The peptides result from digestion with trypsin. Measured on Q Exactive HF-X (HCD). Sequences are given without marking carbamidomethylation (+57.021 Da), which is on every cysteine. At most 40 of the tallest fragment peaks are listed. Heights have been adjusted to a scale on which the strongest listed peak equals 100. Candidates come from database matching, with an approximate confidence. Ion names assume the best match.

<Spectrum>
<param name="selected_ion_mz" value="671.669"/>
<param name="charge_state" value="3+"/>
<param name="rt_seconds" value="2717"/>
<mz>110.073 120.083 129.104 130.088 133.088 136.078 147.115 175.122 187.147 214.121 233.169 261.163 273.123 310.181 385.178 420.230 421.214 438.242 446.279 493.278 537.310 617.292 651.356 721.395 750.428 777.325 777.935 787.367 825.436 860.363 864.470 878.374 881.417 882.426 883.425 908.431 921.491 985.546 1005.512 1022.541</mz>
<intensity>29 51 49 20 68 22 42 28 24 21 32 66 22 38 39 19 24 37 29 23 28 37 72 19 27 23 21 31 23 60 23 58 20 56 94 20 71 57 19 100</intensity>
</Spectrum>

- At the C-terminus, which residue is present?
  Lysine [K].

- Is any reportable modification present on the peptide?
  No modification to report.

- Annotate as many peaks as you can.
  y1 147.115, y2 310.181, y3 438.242, y4 537.310, y5 651.356, y6 750.428, y7 864.470, y8 921.491, y9 1022.541, b6 617.292, b7 777.325, b8 878.374, y1-H2O 129.104, y1-NH3 130.088, y3-H2O 420.230, y3-NH3 421.214, y9-NH3 1005.512, b8-H2O 860.363, internal-NV 214.121, internal-TGN 273.123, Imm-H 110.073, Imm-F 120.083, Imm-Y 136.078

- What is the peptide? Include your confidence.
  1. GFAHGFCTITGNVNVQYK: near certain, 99%

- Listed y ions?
  y1, y2, y3, y4, y5, y6, y7, y8 and y9.